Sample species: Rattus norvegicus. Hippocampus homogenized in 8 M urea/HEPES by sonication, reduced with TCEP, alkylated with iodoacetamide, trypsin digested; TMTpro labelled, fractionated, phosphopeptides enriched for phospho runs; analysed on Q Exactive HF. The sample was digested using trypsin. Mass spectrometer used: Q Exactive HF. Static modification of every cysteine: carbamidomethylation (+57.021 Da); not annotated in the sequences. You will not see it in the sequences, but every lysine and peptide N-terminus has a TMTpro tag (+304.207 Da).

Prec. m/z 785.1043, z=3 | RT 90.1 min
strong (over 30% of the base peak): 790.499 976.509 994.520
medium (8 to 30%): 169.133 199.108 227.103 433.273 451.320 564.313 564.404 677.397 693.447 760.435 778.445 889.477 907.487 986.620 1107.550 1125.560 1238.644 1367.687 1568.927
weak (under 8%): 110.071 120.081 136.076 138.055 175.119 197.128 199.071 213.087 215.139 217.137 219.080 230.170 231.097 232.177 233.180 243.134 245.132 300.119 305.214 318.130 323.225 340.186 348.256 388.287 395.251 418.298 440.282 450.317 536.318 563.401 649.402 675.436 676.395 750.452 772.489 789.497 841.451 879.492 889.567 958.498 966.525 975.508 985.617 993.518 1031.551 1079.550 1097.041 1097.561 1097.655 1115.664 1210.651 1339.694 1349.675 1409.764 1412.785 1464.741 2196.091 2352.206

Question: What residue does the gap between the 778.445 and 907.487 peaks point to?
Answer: With a residue mass of 129.043, glutamate (E) matches the gap of 129.042.

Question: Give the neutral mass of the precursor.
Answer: Using (m/z − 1.00728) × 3, the mass is 2352.291 Da.

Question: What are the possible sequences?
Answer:
  QMLTESMLEPVPELK (99%)

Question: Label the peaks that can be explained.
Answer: 169.133 -> int PV-CO; 197.128 -> int PV; 199.108 -> int EP-CO; 213.087 -> int TE-H2O; 215.139 -> int LT; 217.137 -> int ML-CO; 219.080 -> int SM; 227.103 -> int EP; 231.097 -> int TE; 243.134 -> int LE; 245.132 -> int ML; 300.119 -> int TES-H2O; 305.214 -> whole tag; 318.130 -> int TES; 340.186 -> int LEP; 433.273 -> b1; 451.320 -> y1; 536.318 -> a2; 564.313 -> b2; 564.404 -> y2; 649.402 -> a3; 675.436 -> y3-H2O; 677.397 -> b3; 693.447 -> y3; 750.452 -> a4; 760.435 -> b4-H2O; 772.489 -> y4-H2O; 778.445 -> b4; 790.499 -> y4; 879.492 -> a5; 889.477 -> b5-H2O; 889.567 -> y5; 907.487 -> b5; 966.525 -> a6; 976.509 -> b6-H2O; 986.620 -> y6; 994.520 -> b6; 1097.561 -> a7; 1097.655 -> y7-H2O; 1107.550 -> b7-H2O; 1115.664 -> y7; 1125.560 -> b7; 1210.651 -> a8; 1238.644 -> b8; 1339.694 -> a9; 1349.675 -> b9-H2O; 1367.687 -> b9; 1464.741 -> b10

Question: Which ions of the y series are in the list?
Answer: y1, y2, y3, y4, y5, y6 and y7.

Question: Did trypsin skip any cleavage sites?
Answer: None present.

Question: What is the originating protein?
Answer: Ubiquitin conjugation factor E4 (Ube4b, A0A8I6GAW9), residues 1359 to 1373.

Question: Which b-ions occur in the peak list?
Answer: b1, b2, b3, b4, b5, b6, b7, b8, b9 and b10.